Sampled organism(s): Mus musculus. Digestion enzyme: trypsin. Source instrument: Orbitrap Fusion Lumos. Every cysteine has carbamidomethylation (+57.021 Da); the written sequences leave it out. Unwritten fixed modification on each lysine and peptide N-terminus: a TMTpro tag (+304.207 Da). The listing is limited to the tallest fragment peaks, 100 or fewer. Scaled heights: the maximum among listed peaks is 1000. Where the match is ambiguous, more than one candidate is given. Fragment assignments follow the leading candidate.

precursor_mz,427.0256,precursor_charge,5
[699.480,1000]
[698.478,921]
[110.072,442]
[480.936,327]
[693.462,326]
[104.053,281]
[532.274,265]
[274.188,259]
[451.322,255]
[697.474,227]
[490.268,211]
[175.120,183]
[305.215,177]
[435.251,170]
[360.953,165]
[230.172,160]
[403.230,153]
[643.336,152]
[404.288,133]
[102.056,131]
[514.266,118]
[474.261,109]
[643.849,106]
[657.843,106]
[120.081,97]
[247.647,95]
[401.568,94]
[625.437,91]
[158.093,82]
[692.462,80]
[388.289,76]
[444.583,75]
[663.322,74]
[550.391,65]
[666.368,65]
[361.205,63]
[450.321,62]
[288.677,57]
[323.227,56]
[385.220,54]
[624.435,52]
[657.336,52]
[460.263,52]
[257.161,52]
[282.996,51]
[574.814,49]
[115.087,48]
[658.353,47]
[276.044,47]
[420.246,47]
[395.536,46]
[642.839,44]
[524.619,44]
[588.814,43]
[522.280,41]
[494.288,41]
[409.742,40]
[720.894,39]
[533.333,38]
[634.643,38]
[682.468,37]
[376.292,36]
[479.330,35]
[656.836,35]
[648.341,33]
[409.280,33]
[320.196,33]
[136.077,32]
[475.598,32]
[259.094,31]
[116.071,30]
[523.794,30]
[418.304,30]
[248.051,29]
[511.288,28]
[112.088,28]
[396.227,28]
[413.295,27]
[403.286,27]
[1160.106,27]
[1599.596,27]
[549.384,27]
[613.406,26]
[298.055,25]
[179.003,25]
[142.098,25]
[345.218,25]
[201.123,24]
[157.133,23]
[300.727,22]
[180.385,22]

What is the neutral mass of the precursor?
Result 2130.092 Da; calc: (m/z − 1.00728) × 5.

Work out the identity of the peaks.
m/z 175.12: y1
m/z 274.19: y2
m/z 403.23: y3
m/z 532.27: y4
m/z 663.32: y5
m/z 395.54: y9+++
m/z 420.25: b1
m/z 288.68: b2++
m/z 345.22: b3++
m/z 409.74: b4++
m/z 474.26: b5++
m/z 523.79: b6++
m/z 401.57: b7+++
m/z 666.37: b8++
m/z 444.58: b8+++
m/z 490.27: b9+++
m/z 158.09: y1-NH3
m/z 257.16: y2-NH3
m/z 385.22: y3-H2O
m/z 514.27: y4-H2O
m/z 522.28: VREH internal
m/z 102.06: immonium E
m/z 104.05: immonium M
m/z 110.07: immonium H
m/z 112.09: immonium R-NH3
m/z 305.22: intact tag

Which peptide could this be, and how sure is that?
DRLEEVREHMEEVR (very high, 99%)